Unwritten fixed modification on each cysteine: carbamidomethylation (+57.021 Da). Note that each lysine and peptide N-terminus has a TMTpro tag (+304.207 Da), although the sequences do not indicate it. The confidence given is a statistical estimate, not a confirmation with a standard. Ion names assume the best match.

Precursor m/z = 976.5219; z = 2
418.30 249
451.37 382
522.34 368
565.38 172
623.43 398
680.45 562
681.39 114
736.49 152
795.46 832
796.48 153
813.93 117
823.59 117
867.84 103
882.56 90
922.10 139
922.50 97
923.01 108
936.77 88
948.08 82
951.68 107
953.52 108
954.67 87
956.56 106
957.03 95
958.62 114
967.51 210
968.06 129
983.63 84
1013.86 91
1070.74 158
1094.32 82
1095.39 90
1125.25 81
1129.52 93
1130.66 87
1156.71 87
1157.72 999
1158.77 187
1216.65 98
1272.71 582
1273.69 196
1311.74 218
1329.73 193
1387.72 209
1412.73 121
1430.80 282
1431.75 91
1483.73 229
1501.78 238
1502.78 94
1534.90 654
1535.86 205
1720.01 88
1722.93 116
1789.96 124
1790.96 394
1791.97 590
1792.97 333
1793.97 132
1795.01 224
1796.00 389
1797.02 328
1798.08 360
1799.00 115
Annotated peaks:
1157.72,y8
795.46,b4
1534.90,y11
1272.71,y9
680.45,b3
623.43,y3
451.37,y1
522.34,y2
1430.80,b10
418.30,b1
1501.78,b11
1483.73,b11-H2O
1311.74,b9-H2O
967.51,p-H2O^2
1387.72,y10
1535.86,y11+i
1273.69,y9+i
1329.73,b9
1158.77,y8+i
565.38,b2
1070.74,y7
796.48,b4+i
736.49,y4
1412.73,b10-H2O
823.59,y5
681.39,b3+i
1216.65,b8
1502.78,b11+i
1129.52,b7
1431.75,b10+i
882.56,b5
983.63,y6
Rank 1: IFDDSSCSLTAK
Est. probability: 0.99
Modified residues: only the fixed ones
Elemental formula: C72[13C]14H140N16[15N]4O28S
Calculated monoisotopic mass: 1951.0218 Da
Precursor mass error: +3.8 ppm
Matched intensity: 63%
Backbone bonds with an ion: 11 of 11
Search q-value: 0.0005
From protein: Choline transporter-like protein (SLC44A2, F6RT54)
Taxon: Macaca mulatta

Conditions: The sample derives from Macaca mulatta. Conditions of this sample: run type: fraction series; material: seminal fluid; mixed conditions: pre-THC, moderate THC, heavy THC and post-discontinuation samples plus pooled reference. The enzyme used for digestion was trypsin. These spectra were measured on Orbitrap Fusion. Fragments were measured at unit resolution, so match them within 0.5 m/z.